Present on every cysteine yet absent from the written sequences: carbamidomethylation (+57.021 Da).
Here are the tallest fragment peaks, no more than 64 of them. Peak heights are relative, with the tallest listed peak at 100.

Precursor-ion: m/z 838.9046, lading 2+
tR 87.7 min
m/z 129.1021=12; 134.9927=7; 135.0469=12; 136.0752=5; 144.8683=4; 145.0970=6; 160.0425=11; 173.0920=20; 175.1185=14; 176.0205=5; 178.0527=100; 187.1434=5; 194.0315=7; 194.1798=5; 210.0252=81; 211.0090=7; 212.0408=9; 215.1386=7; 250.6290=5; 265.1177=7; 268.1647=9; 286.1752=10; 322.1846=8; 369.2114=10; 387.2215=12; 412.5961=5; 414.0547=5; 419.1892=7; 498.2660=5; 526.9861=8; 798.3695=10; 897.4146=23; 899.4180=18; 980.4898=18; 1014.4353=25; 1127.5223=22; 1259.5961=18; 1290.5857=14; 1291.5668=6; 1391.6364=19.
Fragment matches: y1 (175.1185), y3 (498.2660), y6 (798.3695), y7 (899.4180), y8 (1014.4353), y9 (1127.5223), y10 (1290.5857), y11 (1391.6364), b2 (173.0920), b3 (286.1752), b4 (387.2215), b3-18 (268.1647), b4-18 (369.2114), a2 (145.0970), immonium Y (136.0752)
Best hit: TAITYIDTNGEWHR
Conf.: firm
PTMs: none | Formula: C74H109N21O24 | Monoisotopic mass: 1675.7954 Da | Precursor mass error: -0.5 ppm | Explained intensity: 34% | Cleavages seen: 9 of 13 | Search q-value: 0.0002 | Order not shown by the fragments: T1-A2, N9-E11, W12-H13

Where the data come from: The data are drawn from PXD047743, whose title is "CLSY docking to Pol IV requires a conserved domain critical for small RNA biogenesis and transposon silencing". Species: Arabidopsis thaliana. The sample: material: flowers, immunoprecipitated. The peptides result from digestion with trypsin. Data acquired on Q Exactive.